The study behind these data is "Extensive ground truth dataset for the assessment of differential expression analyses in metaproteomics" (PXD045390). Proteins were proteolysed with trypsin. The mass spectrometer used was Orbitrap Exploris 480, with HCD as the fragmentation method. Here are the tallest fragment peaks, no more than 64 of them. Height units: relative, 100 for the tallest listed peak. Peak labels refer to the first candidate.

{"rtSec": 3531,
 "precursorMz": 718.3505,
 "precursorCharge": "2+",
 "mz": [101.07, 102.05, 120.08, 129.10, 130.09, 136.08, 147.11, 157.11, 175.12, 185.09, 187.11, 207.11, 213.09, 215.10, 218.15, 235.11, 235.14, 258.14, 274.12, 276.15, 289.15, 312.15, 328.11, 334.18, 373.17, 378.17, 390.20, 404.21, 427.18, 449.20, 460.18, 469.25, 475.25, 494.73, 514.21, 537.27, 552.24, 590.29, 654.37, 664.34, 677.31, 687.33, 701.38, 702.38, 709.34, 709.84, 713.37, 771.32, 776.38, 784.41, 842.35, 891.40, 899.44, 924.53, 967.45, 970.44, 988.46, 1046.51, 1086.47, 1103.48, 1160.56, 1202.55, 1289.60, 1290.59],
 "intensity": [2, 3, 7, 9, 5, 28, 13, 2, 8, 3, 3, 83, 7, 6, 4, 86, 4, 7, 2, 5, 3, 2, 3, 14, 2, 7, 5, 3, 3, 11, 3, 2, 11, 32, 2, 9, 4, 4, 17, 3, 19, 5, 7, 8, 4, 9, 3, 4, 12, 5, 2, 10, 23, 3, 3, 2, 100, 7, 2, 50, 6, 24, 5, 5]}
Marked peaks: {"147.11": "y1 +K", "276.15": "y2 +E", "390.20": "y3 +N", "537.27": "y4 +F", "967.45": "y8", "469.25": "b4", "713.37": "b6 +PF", "784.41": "b7 +A", "899.44": "b8 +D", "1046.51": "b9 +F", "1160.56": "b10 +N", "1289.60": "b11 +E", "129.10": "y1-H2O", "130.09": "y1-NH3", "258.14": "y2-H2O", "373.17": "y3-NH3", "709.34": "precursor-H2O++", "709.84": "precursor-NH3++", "102.05": "immonium E", "120.08": "immonium F"}
Best candidate: RPNTPFADFNEK
Conf.: 99%
Calculated mass: 1434.6892 Da
Error: -1.9 ppm
Bond coverage: 7 of 11
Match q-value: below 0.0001
Measured neutral mass: 1434.686 Da
Residues the ladder does not order: R1-T4, P5-F6
Looks chimeric with: AYVDPDVSDAGEAK/2 at m/z 718.83, with y2 218.15, b2 235.11, b3 334.18, y4 404.21, b4 449.20, y5 475.25, y7 677.31, y8 776.38, y9 891.40, y10 988.46, y11 1103.48, y12 1202.55